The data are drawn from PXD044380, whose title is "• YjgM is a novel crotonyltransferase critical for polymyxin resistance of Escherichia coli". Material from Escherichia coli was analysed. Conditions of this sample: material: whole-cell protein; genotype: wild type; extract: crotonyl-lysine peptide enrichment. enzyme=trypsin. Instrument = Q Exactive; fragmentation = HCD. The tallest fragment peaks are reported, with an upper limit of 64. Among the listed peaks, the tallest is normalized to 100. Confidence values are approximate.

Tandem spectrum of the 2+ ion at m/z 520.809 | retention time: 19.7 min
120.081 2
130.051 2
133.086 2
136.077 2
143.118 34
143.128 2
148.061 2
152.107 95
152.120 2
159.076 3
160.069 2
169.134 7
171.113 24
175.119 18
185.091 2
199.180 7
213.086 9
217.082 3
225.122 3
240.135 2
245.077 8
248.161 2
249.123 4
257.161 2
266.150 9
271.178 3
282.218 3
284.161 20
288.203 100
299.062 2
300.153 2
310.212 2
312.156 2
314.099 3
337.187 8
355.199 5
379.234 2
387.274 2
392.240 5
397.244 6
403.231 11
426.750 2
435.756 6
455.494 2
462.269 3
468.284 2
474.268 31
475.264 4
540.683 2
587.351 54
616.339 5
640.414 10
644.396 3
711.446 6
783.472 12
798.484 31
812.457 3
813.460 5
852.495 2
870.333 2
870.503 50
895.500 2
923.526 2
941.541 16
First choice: VASK(+68.03)LADLR, 0.99
Calculated mass: 1039.6026 Da
Bond coverage: 8 of 8
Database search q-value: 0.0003
Organism: Escherichia coli
Peak labels: a2 143.118, internal-AS 159.076, b2 171.113, y1 175.119, b3-H2O 240.135, internal-SK(+68.03)-H2O 266.150, y2-NH3 271.178, internal-K(+68.03)L-CO 282.218, internal-SK(+68.03) 284.161, y2 288.203, internal-LAD 300.153, internal-K(+68.03)L 310.212, internal-ASK(+68.03)-H2O 337.187, internal-ASK(+68.03) 355.199, internal-SK(+68.03)L-H2O 379.234, y6 2+ 392.240, internal-SK(+68.03)L 397.244, y3 403.231, y7-H2O 2+ 426.750, y7 2+ 435.756, y8-H2O 2+ 462.269, internal-ASK(+68.03)L 468.284, y4 474.268, y5 587.351, y6 783.472, y7-H2O 852.495, y7 870.503, y8-H2O 923.526, y8 941.541